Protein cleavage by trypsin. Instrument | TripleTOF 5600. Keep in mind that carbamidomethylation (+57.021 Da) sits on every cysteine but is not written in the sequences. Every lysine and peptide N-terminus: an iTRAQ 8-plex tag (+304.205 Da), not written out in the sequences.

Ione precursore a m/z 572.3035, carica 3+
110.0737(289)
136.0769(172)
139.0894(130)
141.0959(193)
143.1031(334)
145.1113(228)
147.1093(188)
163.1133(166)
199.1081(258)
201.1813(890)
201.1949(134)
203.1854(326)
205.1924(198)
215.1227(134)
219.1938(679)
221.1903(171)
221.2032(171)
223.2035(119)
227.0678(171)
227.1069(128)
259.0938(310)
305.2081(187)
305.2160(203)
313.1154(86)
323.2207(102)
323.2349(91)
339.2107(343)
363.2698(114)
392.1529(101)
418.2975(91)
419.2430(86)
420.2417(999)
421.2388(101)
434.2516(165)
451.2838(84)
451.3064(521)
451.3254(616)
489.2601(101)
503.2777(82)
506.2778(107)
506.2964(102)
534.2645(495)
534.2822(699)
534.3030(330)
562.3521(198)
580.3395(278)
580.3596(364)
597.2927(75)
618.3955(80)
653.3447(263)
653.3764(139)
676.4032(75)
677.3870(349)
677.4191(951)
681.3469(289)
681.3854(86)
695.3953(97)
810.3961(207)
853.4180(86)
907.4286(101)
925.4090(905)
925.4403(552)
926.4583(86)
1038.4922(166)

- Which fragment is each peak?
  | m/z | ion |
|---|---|
| 451.3254 | y1 +K |
| 580.3596 | y2 +E |
| 677.4191 | y3 +P |
| 339.2107 | y3(2+) |
| 420.2417 | b1 +D |
| 534.2822 | b2 +N |
| 681.3469 | b3 +F |
| 810.3961 | b4 +E |
| 925.4090 | b5 +D |
| 1038.4922 | b6 +L |
| 562.3521 | y2-H2O |
| 506.2964 | a2 |
| 653.3447 | a3 |

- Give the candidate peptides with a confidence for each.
  DNFEDLPEK
P(correct): 99%

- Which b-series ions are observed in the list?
  b1, b2, b3, b4, b5 and b6.

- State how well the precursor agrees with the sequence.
  The calculated value is m/z 572.3084, and the resulting error is -8.6 ppm.